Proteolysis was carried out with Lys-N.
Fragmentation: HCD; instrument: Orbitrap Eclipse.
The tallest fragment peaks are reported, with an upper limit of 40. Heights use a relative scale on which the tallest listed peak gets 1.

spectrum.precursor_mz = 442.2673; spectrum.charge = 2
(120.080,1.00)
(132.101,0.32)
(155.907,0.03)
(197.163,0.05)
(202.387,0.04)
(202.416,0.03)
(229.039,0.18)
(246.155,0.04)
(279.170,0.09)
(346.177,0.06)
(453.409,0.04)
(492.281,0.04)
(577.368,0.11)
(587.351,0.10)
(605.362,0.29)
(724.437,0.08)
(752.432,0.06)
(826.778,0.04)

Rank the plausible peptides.
KLYSLFL (confidence 0.95)

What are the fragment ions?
{"120.080": "Imm-F", "132.101": "y1", "279.170": "y2", "492.281": "b4", "577.368": "a5", "587.351": "b5-18", "605.362": "b5", "724.437": "a6", "752.432": "b6"}

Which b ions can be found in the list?
b4, b5 and b6.

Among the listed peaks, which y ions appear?
y1 and y2.

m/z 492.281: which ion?
The ion at m/z 492.281 is b4, corresponding to the first 4 residues (KLYS), charge 1+.